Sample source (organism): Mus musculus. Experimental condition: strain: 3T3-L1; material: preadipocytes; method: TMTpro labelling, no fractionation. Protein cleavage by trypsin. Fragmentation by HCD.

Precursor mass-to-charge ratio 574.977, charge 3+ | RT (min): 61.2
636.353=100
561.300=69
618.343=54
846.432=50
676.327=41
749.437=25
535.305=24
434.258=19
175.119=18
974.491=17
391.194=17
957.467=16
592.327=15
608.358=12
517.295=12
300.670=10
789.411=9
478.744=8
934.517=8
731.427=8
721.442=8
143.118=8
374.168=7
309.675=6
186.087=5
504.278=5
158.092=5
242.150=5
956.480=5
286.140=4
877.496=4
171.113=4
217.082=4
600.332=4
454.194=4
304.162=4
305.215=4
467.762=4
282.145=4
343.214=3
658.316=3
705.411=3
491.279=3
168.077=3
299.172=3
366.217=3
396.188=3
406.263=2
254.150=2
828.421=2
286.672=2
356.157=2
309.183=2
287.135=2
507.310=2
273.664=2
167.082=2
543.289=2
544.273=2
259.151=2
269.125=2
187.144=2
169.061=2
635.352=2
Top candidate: [+304.2071]-ETTIQGLDGLSER
Probability correct: 0.99
Molecular formula: C66[13C]7H124N18[15N]2O27; Share of listed intensity explained: 87%; Backbone bonds with an ion: 12 of 12; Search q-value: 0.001; Protein: Fructose-bisphosphate aldolase B (Aldob, Q91Y97); Location: 122-134; Species: Mus musculus; Stretches of unproven order: none
Fragment ions: b3 636.353; y5 561.300; b3-H2O 618.343; y8 846.432; y6 676.327; b4 749.437; b2 535.305; b1 434.258; y1 175.119; y9 974.491; y3 391.194; y9-NH3 957.467; a3 608.358; b2-H2O 517.295; y7 789.411; y9-H2O(2+) 478.744; b6 934.517; b4-H2O 731.427; a4 721.442; GL-CO internal 143.118; y3-NH3 374.168; QG internal 186.087; y4 504.278; y1-NH3 158.092; IQ internal 242.150; y9-H2O 956.480; GLD internal 286.140; b5 877.496; GL internal 171.113; SE internal 217.082; y2 304.162; tag ion 305.215; y6-H2O 658.316; IQG internal 299.172; a1 406.263; y8-H2O 828.421; y2-NH3 287.135; a2 507.310; y5-H2O 543.289; y5-NH3 544.273